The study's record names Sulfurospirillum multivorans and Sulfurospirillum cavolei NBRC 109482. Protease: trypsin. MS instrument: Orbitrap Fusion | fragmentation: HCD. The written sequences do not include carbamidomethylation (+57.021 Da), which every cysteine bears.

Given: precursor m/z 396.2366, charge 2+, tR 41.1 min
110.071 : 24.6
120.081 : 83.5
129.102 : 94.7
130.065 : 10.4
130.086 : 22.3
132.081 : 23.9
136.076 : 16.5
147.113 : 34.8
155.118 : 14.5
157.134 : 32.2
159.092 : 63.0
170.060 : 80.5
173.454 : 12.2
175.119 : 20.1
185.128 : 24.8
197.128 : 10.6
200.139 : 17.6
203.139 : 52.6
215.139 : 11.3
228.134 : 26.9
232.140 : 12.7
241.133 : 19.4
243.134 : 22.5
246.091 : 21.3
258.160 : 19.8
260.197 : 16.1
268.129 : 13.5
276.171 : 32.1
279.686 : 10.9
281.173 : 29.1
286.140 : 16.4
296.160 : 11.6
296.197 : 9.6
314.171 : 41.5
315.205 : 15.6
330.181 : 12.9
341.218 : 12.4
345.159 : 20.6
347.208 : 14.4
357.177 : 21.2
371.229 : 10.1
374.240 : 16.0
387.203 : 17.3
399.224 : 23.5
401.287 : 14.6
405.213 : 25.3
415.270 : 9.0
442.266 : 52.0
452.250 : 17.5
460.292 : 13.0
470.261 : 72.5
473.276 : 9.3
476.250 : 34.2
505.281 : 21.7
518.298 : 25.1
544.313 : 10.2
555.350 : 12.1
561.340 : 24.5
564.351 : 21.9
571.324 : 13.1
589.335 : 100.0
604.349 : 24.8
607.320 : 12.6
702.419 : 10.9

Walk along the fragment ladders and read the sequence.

Charge 2+ and m/z 396.2366 put the neutral mass of the precursor at 790.459 Da.

b fragments, read from the N-terminus, starting with one proton (1.007):
b2 276.171: +275.164 = tentatively F + K, order unknown
b3 405.213: +129.042 = E
b4 518.298: +113.085 = L/I
b5 589.335: +71.037 = A
b6 702.419: +113.084 = L/I
Interval from the last b ion to the full peptide (MH+ less H2O): 71.04 = A

That gives (275.164 Da)ELALA; these steps do not settle the rest. L stands for leucine or isoleucine, which have the same mass.

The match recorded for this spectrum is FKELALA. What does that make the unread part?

275.164 Da is FK, whose residues add up to 275.163.
The peptide's calculated mass is 790.459 Da.

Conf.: secure, 98%
Ions assigned: 120.081 -> imm F; 185.128 -> y2-H2O; 203.139 -> y2; 258.160 -> b2-H2O; 276.171 -> b2; 296.160 -> int ELA-H2O; 314.171 -> int ELA; 371.229 -> int KEL; 387.203 -> b3-H2O; 405.213 -> b3; 442.266 -> int KELA; 518.298 -> b4; 561.340 -> a5; 571.324 -> b5-H2O; 589.335 -> b5; 702.419 -> b6